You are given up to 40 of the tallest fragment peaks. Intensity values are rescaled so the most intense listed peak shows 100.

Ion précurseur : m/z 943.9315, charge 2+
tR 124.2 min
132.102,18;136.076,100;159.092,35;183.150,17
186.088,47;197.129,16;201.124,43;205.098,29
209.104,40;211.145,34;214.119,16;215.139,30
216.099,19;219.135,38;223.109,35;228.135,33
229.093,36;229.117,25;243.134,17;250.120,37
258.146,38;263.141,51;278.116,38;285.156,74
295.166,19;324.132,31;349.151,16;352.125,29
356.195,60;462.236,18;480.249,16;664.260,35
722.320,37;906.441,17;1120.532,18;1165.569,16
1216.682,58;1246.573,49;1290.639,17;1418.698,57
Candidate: NYDGDVQSDTLAQGFGSL [strong]
Chemical formula: C80H119N21O32
Precursor error: +8.2 ppm
Explained intensity: 29%
Protein: Isocitrate dehydrogenase [NADP] (NEMVEDRAFT_v1g205753, A7S2F7)
Protein positions: 253-270
Protein's organism: Nematostella vectensis
Residues whose order the peaks leave open: N1-Y2, D3-V6, Q7-Q13, G14-G16
Peak identities: 132.102 is y(1), 136.076 is Imm-Y, 201.124 is y(2)-H2O, 219.135 is y(2), 250.120 is a(2), 258.146 is y(3)-H2O, 278.116 is b(2), 349.151 is int GFGS, 462.236 is y(5)-H2O, 480.249 is y(5), 664.260 is b(6)

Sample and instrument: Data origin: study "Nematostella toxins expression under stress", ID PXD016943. The analysed material came from Nematostella vectensis. Conditions of this sample: material: whole polyps (3 females pooled); strain: North Carolina population; treatment: control (20 °C, normal conditions). Protease used: trypsin. Which instrument and fragmentation? Q Exactive and HCD.